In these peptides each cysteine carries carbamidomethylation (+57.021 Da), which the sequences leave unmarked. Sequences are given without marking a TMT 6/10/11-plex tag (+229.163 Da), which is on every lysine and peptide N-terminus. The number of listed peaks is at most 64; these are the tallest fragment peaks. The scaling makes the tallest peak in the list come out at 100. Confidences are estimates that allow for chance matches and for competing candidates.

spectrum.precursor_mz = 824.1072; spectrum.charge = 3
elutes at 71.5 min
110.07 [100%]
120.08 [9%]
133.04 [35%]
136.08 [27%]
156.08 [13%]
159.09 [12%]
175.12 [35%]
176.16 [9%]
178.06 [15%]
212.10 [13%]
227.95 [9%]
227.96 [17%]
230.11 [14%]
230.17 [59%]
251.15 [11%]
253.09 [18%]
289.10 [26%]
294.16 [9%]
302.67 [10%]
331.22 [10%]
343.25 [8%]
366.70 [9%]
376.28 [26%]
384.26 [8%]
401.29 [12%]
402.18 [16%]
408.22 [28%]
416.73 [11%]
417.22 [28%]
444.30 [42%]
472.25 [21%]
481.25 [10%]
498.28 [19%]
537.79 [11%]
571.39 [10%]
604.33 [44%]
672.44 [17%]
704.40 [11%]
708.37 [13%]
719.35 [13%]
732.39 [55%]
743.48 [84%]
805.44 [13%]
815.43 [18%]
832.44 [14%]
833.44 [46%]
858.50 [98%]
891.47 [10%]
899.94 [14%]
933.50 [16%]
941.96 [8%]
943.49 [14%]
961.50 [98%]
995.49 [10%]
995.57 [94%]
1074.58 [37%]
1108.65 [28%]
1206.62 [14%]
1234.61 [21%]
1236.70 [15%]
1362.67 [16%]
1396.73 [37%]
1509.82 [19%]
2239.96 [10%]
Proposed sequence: TICQTQICQLHDATAVLIR
Estimated confidence: 99%
PTMs: only the fixed ones
Monoisotopic mass: 2469.3035 Da
Error: -1.5 ppm
Bonds covered: 16 of 18
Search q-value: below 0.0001
Species: Drosophila melanogaster
Assignments:
H immonium 110.07
C(cam) immonium 133.04
y1 175.12
internal QT-H2O 212.10
internal QT 230.11
whole tag 230.17
internal LH 251.15
internal HD 253.09
internal CQ 289.10
b1 331.22
y3-NH3 384.26
y3 401.29
internal ICQ 402.18
b2 444.30
y9^2 498.28
y5 571.39
b3 604.33
y6 672.44
a4 704.40
b4 732.39
y7 743.48
a5 805.44
b5-H2O 815.43
b5 833.44
y8 858.50
b13^2 899.94
a6 933.50
b14-NH3^2 941.96
b6-H2O 943.49
b6 961.50
y9 995.57
b7 1074.58
y10 1108.65
a8 1206.62
b8 1234.61
y11 1236.70
b9 1362.67
y12 1396.73
y13 1509.82

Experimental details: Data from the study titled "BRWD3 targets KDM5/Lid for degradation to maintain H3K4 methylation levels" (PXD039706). The sample material stems from Drosophila melanogaster. Experimental condition: material: embryos; time: 18-24 h after egg laying; extract: anti-HA immunoprecipitation; mixed conditions: BRWD3-HA IP and Oregon-R control IP, 3 replicates each. For digestion, trypsin was used. Run on Orbitrap Fusion, fragmented with HCD.